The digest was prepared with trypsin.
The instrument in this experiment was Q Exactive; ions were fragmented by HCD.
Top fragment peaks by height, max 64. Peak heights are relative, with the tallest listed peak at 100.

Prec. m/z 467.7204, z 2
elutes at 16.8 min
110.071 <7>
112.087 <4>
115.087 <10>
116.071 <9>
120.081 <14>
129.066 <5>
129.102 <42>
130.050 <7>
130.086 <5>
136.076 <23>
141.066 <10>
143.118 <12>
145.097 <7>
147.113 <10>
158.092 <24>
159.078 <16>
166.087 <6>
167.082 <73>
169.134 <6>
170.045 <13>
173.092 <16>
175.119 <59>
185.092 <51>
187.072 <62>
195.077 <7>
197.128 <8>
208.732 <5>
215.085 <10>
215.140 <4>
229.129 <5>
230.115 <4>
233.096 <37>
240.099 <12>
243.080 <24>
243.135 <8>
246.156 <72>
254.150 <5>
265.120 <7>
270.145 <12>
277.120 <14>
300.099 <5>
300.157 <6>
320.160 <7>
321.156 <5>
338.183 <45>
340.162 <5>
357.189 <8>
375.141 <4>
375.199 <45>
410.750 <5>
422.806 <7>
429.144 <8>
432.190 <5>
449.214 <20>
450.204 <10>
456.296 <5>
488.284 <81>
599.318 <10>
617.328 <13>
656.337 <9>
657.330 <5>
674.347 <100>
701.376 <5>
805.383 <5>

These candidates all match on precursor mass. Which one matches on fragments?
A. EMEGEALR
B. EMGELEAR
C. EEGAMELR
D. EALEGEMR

EMGELEAR, listed as B.

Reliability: 0.98
Peaks accounted for: 112.087 -> immonium R-17, 158.092 -> y1-17, 159.078 -> GE-28 internal, 175.119 -> y1, 187.072 -> GE internal, 215.140 -> EL-28 internal, 229.129 -> y2-17, 233.096 -> a2, 243.080 -> b2-18, 243.135 -> EL internal, 246.156 -> y2, 300.099 -> b3-18, 300.157 -> GEL internal, 357.189 -> y3-18, 375.199 -> y3, 429.144 -> b4-18, 488.284 -> y4, 599.318 -> y5-18, 617.328 -> y5, 656.337 -> y6-18, 674.347 -> y6, 805.383 -> y7